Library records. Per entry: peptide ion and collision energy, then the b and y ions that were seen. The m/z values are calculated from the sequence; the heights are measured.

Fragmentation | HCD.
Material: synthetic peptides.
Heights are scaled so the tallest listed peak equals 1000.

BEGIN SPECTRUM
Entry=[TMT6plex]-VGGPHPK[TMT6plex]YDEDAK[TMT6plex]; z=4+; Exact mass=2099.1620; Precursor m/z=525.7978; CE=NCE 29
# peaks
329.24; 20 "b1" | 339.20; 200 "b5 2+" | 376.28; 130 "y1" | 377.91; 110 "b7 3+" | 386.26; 130 "b2" | 432.26; 40 "b8 3+" | 443.28; 750 "b3" | 447.31; 240 "y2" | 470.60; 170 "b9 3+" | 475.27; 110 "y8 3+"
513.62; 40 "b10 3+" | 540.33; 160 "b4" | 551.96; 70 "b11 3+" | 562.34; 120 "y3" | 591.32; 20 "y12 3+" | 663.87; 120 "y7 2+" | 677.39; 220 "b5" | 691.38; 150 "y4" | 712.40; 1000 "y8 2+" | 780.92; 20 "y9 2+"
806.41; 110 "y5" | 827.44; 30 "b11 2+" | 886.47; 10 "y12 2+" | 969.47; 90 "y6"
END SPECTRUM

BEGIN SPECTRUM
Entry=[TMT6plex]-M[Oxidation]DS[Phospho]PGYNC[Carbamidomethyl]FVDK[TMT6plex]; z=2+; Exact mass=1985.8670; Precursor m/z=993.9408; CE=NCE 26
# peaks
376.28; 1000 "y1" | 377.21; 90 "b1" | 491.30; 210 "y2" | 492.23; 300 "b2" | 590.37; 100 "y3" | 659.23; 50 "b3" | 664.83; 30 "y9 2+" | 737.44; 90 "y4" | 897.47; 110 "y5" | 976.37; 50 "b6"
1011.51; 200 "y6" | 1174.58; 100 "y7" | 1231.60; 60 "y8" | 1328.65; 820 "y9" | 1495.65; 60 "y10" | 1611.61; 50 "b11"
END SPECTRUM

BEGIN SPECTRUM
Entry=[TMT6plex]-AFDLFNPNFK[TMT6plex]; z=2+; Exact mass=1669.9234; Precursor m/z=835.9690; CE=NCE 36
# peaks
301.21; 260 "b1" | 376.28; 250 "y1" | 448.28; 140 "b2" | 523.34; 190 "y2" | 563.30; 1000 "b3" | 637.39; 60 "y3" | 676.39; 350 "b4" | 734.44; 870 "y4" | 823.46; 330 "b5" | 848.48; 280 "y5"
937.50; 450 "b6" | 995.55; 150 "y6" | 1034.55; 20 "b7" | 1108.64; 200 "y7" | 1148.59; 70 "b8" | 1223.66; 70 "y8" | 1295.66; 40 "b9" | 1370.73; 80 "y9"
END SPECTRUM

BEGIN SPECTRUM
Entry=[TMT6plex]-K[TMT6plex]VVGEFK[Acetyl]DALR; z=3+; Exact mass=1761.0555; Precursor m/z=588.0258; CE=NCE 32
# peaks
175.12; 500 "y1" | 288.20; 40 "y2" | 294.22; 270 "b1 2+" | 343.75; 400 "b2 2+" | 359.24; 960 "y3" | 393.29; 490 "b3 2+" | 396.22; 20 "y6 2+" | 421.80; 80 "b4 2+" | 474.27; 80 "y4" | 486.32; 270 "b5 2+"
559.85; 170 "b6 2+" | 644.37; 60 "y5" | 644.91; 140 "b7 2+" | 686.50; 30 "b2" | 702.42; 1000 "b8 2+" | 737.94; 310 "b9 2+" | 785.56; 20 "b3" | 791.44; 100 "y6" | 794.48; 80 "b10 2+" | 971.63; 20 "b5"
977.51; 200 "y8" | 1076.57; 90 "y9" | 1175.64; 60 "y10"
END SPECTRUM

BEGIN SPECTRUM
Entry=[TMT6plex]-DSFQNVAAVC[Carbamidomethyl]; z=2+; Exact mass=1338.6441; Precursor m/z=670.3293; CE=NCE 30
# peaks
179.05; 1000 "y1" | 278.12; 390 "y2" | 345.20; 270 "b1" | 349.15; 50 "y3" | 420.19; 40 "y4" | 579.30; 90 "b3" | 707.36; 150 "b4" | 821.40; 470 "b5" | 920.47; 220 "b6" | 991.50; 270 "b7"
1062.54; 400 "b8" | 1161.61; 80 "b9"
END SPECTRUM

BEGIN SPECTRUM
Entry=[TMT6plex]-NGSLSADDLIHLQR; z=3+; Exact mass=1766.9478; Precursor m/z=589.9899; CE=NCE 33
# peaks
175.12; 304 "y1" | 277.16; 500 "y4 2+" | 303.18; 174 "y2" | 333.71; 152 "y5 2+" | 344.21; 43 "b1" | 390.25; 109 "y6 2+" | 401.23; 65 "b2" | 416.26; 348 "y3" | 447.76; 109 "y7 2+" | 488.27; 261 "b3"
505.27; 65 "y8 2+" | 540.79; 87 "y9 2+" | 553.32; 1000 "y4" | 584.31; 261 "y10 2+" | 601.35; 348 "b4" | 640.85; 65 "y11 2+" | 666.40; 413 "y5" | 676.85; 109 "b11 2+" | 688.38; 239 "b5" | 733.40; 87 "b12 2+"
759.42; 87 "b6" | 779.49; 109 "y6" | 874.45; 109 "b7" | 894.52; 87 "y7" | 989.47; 761 "b8" | 1009.54; 130 "y8" | 1102.56; 174 "b9" | 1215.64; 109 "b10"
END SPECTRUM

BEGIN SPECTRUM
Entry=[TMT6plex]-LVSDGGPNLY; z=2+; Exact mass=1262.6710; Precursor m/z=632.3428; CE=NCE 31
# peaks
182.08; 60 "y1" | 295.17; 60 "y2" | 343.25; 50 "b1" | 442.32; 100 "b2" | 506.26; 10 "y4" | 529.35; 60 "b3" | 644.38; 220 "b4" | 701.40; 220 "b5" | 758.42; 1000 "b6" | 855.48; 20 "b7"
969.52; 750 "b8" | 1082.60; 50 "b9"
END SPECTRUM

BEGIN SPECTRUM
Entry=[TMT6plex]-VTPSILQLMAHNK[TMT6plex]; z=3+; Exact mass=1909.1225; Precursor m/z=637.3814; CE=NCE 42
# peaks
314.19; 350 "y3 2+" | 329.24; 230 "b1" | 349.71; 100 "y4 2+" | 376.28; 610 "y1" | 415.23; 60 "y5 2+" | 430.29; 400 "b2" | 490.32; 730 "y2" | 592.34; 50 "y8 2+" | 614.37; 640 "b4" | 627.38; 440 "y3"
698.41; 300 "y4" | 727.46; 1000 "b5" | 829.46; 210 "y5" | 840.54; 370 "b6" | 942.54; 80 "y6" | 968.60; 230 "b7" | 1081.68; 80 "b8" | 1212.72; 40 "b9"
END SPECTRUM

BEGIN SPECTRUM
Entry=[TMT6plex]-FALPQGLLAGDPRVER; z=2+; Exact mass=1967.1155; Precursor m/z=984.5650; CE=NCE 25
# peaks
175.12; 34 "y1" | 561.36; 103 "b3" | 656.38; 1000 "y5" | 1312.75; 793 "b11" | 1407.77; 34 "y13"
END SPECTRUM

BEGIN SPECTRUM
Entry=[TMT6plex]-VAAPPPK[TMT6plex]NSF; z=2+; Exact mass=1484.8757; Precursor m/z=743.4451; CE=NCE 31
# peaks
329.24; 210 "b1" | 400.28; 330 "b2" | 459.77; 40 "y6 2+" | 471.31; 620 "b3" | 508.29; 120 "y7 2+" | 560.37; 50 "b7 2+" | 568.37; 60 "b4" | 617.39; 60 "b8 2+" | 660.91; 70 "b9 2+" | 724.42; 20 "y4"
821.47; 160 "y5" | 918.52; 310 "y6" | 1015.58; 1000 "y7" | 1086.61; 150 "y8" | 1157.65; 180 "y9"
END SPECTRUM

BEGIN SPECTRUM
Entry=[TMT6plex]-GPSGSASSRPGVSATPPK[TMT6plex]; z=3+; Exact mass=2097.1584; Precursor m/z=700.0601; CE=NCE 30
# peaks
287.19; 250 "b1" | 376.28; 250 "y1" | 508.77; 500 "b9 2+" | 570.38; 1000 "y3" | 764.90; 250 "b15 2+" | 906.49; 500 "y17 2+"
END SPECTRUM

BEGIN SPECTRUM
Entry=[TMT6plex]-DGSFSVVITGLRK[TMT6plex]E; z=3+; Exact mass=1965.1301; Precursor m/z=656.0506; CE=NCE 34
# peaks
331.21; 59 "y3 2+" | 345.20; 694 "b1" | 387.76; 47 "y4 2+" | 402.22; 141 "b2" | 416.27; 141 "y5 2+" | 466.79; 200 "y6 2+" | 489.25; 259 "b3" | 505.32; 471 "y2" | 523.33; 165 "y7 2+" | 572.87; 165 "y8 2+"
622.40; 165 "y9 2+" | 636.32; 247 "b4" | 661.42; 47 "y3" | 665.92; 224 "y10 2+" | 723.35; 776 "b5" | 731.42; 224 "b12 2+" | 739.45; 141 "y11 2+" | 782.97; 129 "y12 2+" | 811.48; 800 "y13 2+" | 822.42; 1000 "b6"
831.52; 200 "y5" | 921.49; 776 "b7" | 932.57; 259 "y6" | 1034.57; 106 "b8" | 1045.66; 177 "y7" | 1144.73; 129 "y8" | 1330.83; 47 "y10"
END SPECTRUM

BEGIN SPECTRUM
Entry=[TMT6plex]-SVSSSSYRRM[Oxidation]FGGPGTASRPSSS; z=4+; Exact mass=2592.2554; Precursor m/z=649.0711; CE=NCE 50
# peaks
106.05; 180 "y1" | 193.08; 200 "y2" | 317.20; 820 "b1" | 377.17; 660 "y4" | 413.89; 120 "b9 3+" | 416.27; 1000 "b2" | 503.30; 750 "b3" | 533.27; 310 "y5" | 542.29; 230 "b8 2+" | 590.33; 480 "b4"
620.30; 540 "y6" | 677.37; 310 "b5" | 691.34; 750 "y7" | 764.40; 410 "b6" | 792.38; 260 "y8" | 849.41; 710 "y9" | 927.46; 130 "b7" | 946.46; 200 "y10" | 1003.48; 100 "y11" | 1060.50; 110 "y12"
END SPECTRUM

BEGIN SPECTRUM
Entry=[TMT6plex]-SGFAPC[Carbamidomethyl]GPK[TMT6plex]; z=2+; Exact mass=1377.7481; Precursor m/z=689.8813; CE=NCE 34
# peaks
317.20; 230 "b1" | 374.22; 380 "b2" | 376.28; 210 "y1" | 473.33; 290 "y2" | 521.29; 640 "b3" | 530.35; 350 "y3" | 592.33; 630 "b4" | 689.38; 430 "b5" | 690.38; 1000 "y4" | 787.43; 860 "y5"
849.41; 90 "b6" | 858.47; 170 "y6" | 906.43; 110 "b7"
END SPECTRUM